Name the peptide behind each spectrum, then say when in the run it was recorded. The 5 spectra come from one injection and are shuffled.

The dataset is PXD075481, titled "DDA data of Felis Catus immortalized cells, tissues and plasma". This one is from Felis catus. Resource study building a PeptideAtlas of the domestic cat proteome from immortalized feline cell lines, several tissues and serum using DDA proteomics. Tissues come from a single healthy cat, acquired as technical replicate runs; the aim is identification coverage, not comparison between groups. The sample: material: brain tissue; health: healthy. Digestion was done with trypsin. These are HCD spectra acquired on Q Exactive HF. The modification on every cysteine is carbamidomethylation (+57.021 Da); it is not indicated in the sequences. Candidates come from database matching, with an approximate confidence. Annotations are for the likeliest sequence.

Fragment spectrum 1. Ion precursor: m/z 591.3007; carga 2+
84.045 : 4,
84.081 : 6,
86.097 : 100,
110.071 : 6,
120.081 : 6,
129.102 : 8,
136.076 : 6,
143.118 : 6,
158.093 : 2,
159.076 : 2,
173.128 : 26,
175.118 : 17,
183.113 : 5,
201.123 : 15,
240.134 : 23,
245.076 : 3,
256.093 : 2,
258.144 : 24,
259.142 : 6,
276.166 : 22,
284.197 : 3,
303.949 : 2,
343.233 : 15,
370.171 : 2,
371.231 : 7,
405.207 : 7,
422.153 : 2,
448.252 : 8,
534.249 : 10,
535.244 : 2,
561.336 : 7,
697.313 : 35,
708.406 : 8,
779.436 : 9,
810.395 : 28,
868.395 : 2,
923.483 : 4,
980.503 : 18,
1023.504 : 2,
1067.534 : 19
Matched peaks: 175.118 is y1, 448.252 is y4, 561.336 is y5, 708.406 is y6, 779.436 is y7, 1023.504 is y9, 159.076 is b2, 158.093 is y1-17, 256.093 is b3-18, 84.045 is Imm-E-18, 86.097 is Imm-L/I, 120.081 is Imm-F
Match: ASDEAFLSVSR
ID confidence: 90%
Likely interfering peptide: ISGLIYEETR [z=2] - 201.123 is b2, 258.144 is b3, 276.166 is y2, 371.231 is b4, 405.207 is y3, 534.249 is y4, 697.313 is y5, 810.395 is y6, 923.483 is y7, 980.503 is y8, 1067.534 is y9
tR = 51.8 min

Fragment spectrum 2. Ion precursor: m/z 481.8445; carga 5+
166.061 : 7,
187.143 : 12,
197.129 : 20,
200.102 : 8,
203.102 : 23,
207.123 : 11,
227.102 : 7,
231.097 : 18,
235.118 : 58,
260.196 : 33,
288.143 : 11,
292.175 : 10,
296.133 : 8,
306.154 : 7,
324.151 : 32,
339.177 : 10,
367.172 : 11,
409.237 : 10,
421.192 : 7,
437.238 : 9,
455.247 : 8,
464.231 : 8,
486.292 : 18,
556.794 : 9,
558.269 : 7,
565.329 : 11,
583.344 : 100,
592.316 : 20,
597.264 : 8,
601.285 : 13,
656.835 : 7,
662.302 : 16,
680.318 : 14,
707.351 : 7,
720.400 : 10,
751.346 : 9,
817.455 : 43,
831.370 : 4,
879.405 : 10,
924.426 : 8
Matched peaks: 260.196 is y2, 486.292 is y4, 583.344 is y5, 292.175 is y5^2, 720.400 is y6, 817.455 is y7, 409.237 is y7^2, 556.794 is y10^2, 592.316 is y11^2, 656.835 is y12^2, 707.351 is y13^2, 306.154 is b3, 680.318 is b6, 751.346 is b7, 879.405 is b8, 565.329 is y5-18, 288.143 is b3-18, 662.302 is b6-18, 367.172 is b7-18^2, 200.102 is int AQ, 203.102 is int TE-28, 207.123 is int PH-28, 227.102 is int PE, 231.097 is int TE, 235.118 is int PH, 296.133 is int SAH, 437.238 is int PPEI, 558.269 is int PHPPE
Match: APHWTSAQLTEASAHPHPPEIK
ID confidence: 99%
tR = 55.8 min

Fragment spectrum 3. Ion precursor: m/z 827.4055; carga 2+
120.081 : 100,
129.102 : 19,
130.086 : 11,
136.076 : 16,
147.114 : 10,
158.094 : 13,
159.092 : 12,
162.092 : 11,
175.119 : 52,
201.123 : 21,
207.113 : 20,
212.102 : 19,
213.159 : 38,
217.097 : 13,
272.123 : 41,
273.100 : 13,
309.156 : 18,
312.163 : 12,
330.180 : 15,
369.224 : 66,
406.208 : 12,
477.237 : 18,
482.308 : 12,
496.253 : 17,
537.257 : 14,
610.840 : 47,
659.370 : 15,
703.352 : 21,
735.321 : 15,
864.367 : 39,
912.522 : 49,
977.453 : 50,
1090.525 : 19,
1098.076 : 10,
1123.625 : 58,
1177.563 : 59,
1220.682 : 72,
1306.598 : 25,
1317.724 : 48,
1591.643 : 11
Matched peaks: 175.119 is y1, 735.321 is y6, 864.367 is y7, 977.453 is y8, 1090.525 is y9, 1306.598 is y11, 477.237 is b4, 1177.563 is b10, 158.094 is y1-17, 537.257 is y9-17^2, 217.097 is b2-18, 330.180 is b3-18, 207.113 is a2, 201.123 is int SI, 120.081 is Imm-F
Match: FSIESLLEEESQSR
ID confidence: 99%
tR = 110.6 min

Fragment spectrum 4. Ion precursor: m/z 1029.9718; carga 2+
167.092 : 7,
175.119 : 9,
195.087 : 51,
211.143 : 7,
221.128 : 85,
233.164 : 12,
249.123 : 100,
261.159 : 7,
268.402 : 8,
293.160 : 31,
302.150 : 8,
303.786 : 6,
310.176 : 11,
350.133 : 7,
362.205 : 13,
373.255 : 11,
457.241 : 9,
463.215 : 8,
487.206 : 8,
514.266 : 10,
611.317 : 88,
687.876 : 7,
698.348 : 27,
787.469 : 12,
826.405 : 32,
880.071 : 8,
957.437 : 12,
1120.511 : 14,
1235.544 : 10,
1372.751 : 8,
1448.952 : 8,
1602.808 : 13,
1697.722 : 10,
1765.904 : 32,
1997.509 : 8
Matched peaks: 310.176 is y2, 457.241 is y3, 514.266 is y4, 611.317 is y5, 698.348 is y6, 826.405 is y8, 957.437 is y9, 1120.511 is y10, 1235.544 is y11, 249.123 is b2, 362.205 is b3, 221.128 is a2, 233.164 is int FI-28, 261.159 is int FI, 302.150 is int PGF, 350.133 is int FSD, 463.215 is int IFSD
Match: TFIFSDLDYMGASPGFYK
ID confidence: 99%
tR = 123.1 min

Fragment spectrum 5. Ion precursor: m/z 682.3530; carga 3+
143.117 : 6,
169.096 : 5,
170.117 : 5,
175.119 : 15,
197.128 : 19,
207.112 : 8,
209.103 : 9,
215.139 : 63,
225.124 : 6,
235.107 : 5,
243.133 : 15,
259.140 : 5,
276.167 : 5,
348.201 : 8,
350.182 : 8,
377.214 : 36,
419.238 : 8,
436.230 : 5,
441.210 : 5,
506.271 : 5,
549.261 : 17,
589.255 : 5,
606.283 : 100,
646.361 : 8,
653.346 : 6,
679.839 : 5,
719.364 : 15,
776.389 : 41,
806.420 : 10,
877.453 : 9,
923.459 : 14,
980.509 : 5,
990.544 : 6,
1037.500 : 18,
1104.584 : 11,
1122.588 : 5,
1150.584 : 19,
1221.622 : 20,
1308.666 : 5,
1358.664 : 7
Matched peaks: 175.119 is y1, 276.167 is y2, 377.214 is y3, 549.261 is y5, 606.283 is y6, 719.364 is y7, 776.389 is y8, 923.459 is y9, 1037.500 is y10, 1150.584 is y11, 1221.622 is y12, 1358.664 is y13, 679.839 is y13^2, 243.133 is b2, 1122.588 is b10, 259.140 is y2-17, 589.255 is y6-17, 225.124 is b2-18, 806.420 is b7-18, 877.453 is b8-18, 990.544 is b9-18, 1104.584 is b10-18, 1308.666 is b12-18, 215.139 is a2, 207.112 is int FS-28, 209.103 is int HA, 235.107 is int FS, 348.201 is int PLH, 419.238 is int PLHA, 436.230 is int HALN, 646.361 is int PLHALN
Match: ELFSPLHALNFGIGGDTTR
ID confidence: 99%
tR = 108.2 min